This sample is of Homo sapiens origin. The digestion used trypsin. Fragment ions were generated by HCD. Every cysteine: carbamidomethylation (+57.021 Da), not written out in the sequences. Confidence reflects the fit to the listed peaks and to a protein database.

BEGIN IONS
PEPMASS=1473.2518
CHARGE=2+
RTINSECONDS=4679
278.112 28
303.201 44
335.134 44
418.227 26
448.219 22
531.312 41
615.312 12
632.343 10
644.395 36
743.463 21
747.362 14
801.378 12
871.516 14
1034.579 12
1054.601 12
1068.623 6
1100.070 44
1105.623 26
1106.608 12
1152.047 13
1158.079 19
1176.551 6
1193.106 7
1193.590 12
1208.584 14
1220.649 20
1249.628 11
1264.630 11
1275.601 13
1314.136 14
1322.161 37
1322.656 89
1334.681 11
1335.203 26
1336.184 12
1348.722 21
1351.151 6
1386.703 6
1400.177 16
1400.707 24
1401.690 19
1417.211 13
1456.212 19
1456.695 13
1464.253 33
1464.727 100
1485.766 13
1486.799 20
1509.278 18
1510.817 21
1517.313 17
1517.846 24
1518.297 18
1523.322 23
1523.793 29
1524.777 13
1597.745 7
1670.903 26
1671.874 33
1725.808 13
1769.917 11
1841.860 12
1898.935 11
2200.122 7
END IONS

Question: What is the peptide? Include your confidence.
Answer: {"NYGILADATEQVGQHKDAYQVILDGVK": "99%"}

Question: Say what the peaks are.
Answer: b2 (278.112) | y3 (303.201) | b3 (335.134) | y4 (418.227) | b4 (448.219) | y5 (531.312) | b6-NH3 (615.312) | b6 (632.343) | y6 (644.395) | y7 (743.463) | b7 (747.362) | b8-NH3 (801.378) | y8 (871.516) | y9 (1034.579) | y20++ (1100.070) | y10 (1105.623) | b11 (1176.551) | y22++ (1193.106) | y11 (1220.649) | y23++ (1249.628) | b23++ (1264.630) | b12 (1275.601) | b24++ (1322.161) | b24++ 13C (1322.656) | y25++ (1334.681) | y12 (1348.722) | b26++ (1400.177) | parent-H2O++ (1464.253) | parent-NH3++ (1464.727) | b15 (1597.745) | y15 (1670.903)

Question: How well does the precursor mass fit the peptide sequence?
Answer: Calculation gives m/z 1473.2538, hence an error of -1.4 ppm.